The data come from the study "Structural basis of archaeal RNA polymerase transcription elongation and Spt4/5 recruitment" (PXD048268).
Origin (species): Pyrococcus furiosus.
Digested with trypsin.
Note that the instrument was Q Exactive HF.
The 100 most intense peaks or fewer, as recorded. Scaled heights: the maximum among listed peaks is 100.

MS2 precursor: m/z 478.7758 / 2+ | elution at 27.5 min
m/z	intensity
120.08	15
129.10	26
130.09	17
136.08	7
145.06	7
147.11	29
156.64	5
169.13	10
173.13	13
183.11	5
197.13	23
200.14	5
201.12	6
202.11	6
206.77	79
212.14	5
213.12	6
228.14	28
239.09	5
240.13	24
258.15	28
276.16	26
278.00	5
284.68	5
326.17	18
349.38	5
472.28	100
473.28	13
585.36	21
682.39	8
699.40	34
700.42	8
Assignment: GSLNLPVEK
ID confidence: 99%
Modifications: none
Calculated monoisotopic mass: 955.5338 Da
Precursor error: +3.3 ppm
Intensity explained: 74%
Cleavages seen: 6 of 8
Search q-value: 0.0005
Source protein: Uncharacterized protein (PFDSM3638_04585, A0A5C0XNS3)
Species: Pyrococcus furiosus
Observed mass: 955.537 Da
Residues the ladder does not order: G1-S2, P6-V7
Assigned peaks:
y4+ 472.28
y6+ 699.40
y1+ 147.11
int(LN) 228.14
b3+ 258.15
y1-H2O+ 129.10
y2+ 276.16
b3-H2O+ 240.13
int(PV) 197.13
y5+ 585.36
int(PVE) 326.17
y1-NH3+ 130.09
y4+ iso1 473.28
int(SL-CO) 173.13
int(PV-CO) 169.13
y6-NH3+ 682.39
b2+ 145.06
int(SL) 201.12
int(SL-H2O) 183.11
int(LN-CO) 200.14